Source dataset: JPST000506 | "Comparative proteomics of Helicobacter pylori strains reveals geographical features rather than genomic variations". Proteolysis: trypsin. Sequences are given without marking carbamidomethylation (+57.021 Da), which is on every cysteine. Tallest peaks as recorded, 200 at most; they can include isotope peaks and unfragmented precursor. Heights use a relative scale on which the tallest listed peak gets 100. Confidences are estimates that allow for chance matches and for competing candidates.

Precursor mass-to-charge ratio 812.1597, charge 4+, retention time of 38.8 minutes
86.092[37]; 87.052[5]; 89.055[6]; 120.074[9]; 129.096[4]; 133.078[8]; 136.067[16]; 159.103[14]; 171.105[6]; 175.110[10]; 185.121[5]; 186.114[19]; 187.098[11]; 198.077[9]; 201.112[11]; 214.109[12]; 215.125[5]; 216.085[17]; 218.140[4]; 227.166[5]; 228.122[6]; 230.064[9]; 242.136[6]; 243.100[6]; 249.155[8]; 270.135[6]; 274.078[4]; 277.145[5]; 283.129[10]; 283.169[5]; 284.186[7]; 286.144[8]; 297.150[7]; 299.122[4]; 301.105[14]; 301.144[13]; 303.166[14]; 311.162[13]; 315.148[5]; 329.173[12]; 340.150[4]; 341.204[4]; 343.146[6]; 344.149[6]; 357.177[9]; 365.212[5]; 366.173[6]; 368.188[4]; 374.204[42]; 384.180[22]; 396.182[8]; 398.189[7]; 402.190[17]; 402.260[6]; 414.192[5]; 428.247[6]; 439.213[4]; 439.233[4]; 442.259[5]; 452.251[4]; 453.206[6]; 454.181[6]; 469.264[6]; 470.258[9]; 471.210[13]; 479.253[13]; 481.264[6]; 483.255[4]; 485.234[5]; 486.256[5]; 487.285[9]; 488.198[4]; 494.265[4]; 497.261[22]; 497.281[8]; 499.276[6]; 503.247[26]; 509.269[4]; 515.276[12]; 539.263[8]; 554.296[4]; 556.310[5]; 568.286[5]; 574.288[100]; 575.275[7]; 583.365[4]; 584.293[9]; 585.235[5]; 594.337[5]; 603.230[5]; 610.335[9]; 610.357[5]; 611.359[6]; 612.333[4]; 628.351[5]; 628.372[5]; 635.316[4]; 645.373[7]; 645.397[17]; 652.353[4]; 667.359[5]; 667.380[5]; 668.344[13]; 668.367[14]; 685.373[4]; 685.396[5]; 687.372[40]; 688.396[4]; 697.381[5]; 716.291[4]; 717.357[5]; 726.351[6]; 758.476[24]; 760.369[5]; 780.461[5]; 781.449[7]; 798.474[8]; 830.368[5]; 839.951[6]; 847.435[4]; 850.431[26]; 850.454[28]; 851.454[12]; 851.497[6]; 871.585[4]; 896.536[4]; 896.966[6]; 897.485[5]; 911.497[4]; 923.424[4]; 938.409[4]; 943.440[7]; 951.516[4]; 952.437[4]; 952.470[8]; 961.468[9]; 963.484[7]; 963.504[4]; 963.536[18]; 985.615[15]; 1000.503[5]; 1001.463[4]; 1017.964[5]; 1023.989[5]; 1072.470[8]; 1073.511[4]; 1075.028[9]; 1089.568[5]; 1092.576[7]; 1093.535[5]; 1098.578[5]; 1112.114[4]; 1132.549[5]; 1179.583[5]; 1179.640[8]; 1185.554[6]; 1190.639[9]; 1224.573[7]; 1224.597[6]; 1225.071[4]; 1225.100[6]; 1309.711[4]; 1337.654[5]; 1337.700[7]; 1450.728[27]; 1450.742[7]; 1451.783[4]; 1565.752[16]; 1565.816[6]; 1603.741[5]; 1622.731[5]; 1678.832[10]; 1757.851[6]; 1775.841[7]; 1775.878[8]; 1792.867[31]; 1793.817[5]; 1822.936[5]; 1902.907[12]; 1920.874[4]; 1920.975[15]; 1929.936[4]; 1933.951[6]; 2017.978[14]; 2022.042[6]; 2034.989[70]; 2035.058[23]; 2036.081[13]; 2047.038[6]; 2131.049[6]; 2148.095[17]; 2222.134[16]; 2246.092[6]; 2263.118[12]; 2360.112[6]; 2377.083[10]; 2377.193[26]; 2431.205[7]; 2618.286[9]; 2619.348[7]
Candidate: SVNTLLGLANDINQNLDDRSEIYIAEAGAR (prob. 0.50) / SVNTLLGIANDINQNLDDRSEIYIAEAGAR (prob. 0.50)
The sequence fits with Ile and with Leu.
Annotated peaks (best match): 503.247 y5 | 574.288 y6 | 687.372 y7 | 850.431 y8 | 963.536 y9 | 1092.576 y10 | 1179.583 y11 | 668.344 y12^2+ | 1450.728 y13 | 1565.752 y14 | 1678.832 y15 | 1792.867 y16 | 1920.975 y17 | 2034.989 y18 | 2148.095 y19 | 2263.118 y20 | 1224.573 y22^2+ | 2618.286 y24 | 515.276 b5 | 628.372 b6 | 685.396 b7 | 798.474 b8 | 1098.578 b11 | 717.357 y13-NH3^2+ | 1775.841 y16-NH3 | 1902.907 y17-H2O | 952.470 y17-NH3^2+ | 2017.978 y18-NH3 | 2131.049 y19-NH3 | 2246.092 y20-NH3 | 2360.112 y21-NH3 | 497.281 b5-H2O | 610.357 b6-H2O | 667.380 b7-H2O | 668.367 b7-NH3 | 780.461 b8-H2O | 781.449 b8-NH3 | 851.497 b9-H2O | 487.285 a5 | 428.247 internal VNTL | 1225.071 y22^2+ isotope